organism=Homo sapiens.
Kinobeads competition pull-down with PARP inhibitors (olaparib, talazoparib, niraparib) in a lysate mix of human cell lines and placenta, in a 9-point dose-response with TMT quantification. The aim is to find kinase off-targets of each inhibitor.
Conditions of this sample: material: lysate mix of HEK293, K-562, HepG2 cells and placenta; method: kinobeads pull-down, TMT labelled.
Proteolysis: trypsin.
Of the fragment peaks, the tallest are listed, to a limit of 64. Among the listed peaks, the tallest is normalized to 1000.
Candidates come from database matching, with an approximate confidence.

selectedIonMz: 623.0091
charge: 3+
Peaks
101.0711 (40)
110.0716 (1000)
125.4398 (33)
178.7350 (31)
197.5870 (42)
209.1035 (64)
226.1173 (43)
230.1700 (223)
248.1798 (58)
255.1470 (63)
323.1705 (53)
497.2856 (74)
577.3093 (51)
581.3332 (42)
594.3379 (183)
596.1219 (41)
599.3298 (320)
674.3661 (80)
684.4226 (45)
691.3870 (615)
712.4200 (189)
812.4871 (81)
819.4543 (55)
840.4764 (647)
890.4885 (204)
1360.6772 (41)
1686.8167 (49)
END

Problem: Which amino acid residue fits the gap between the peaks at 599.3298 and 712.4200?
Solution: The gap is 113.0902, which matches leucine or isoleucine (L/I), residue mass 113.0841.

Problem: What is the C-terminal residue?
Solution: Arginine, symbol R.

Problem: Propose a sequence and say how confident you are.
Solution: (tmt)-PGAGSLQHAQPPPQPR 99%

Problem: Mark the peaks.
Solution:
- 101.0711: imm Q
- 110.0716: imm H
- 209.1035: HA internal
- 226.1173: QP internal
- 230.1700: intact tag
- 255.1470: y(2)-NH3
- 323.1705: QPP internal
- 497.2856: y(4)
- 577.3093: y(5)-NH3
- 581.3332: b(5)-H2O
- 594.3379: y(5)
- 599.3298: b(5)
- 674.3661: y(6)-NH3
- 684.4226: a(6)
- 691.3870: y(6)
- 712.4200: b(6)
- 812.4871: a(7)
- 819.4543: y(7)
- 840.4764: b(7)
- 890.4885: y(8)

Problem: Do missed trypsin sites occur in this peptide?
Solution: Count: 0.

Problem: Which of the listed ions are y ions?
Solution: y4, y5, y6, y7 and y8.

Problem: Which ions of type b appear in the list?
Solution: b5, b6 and b7.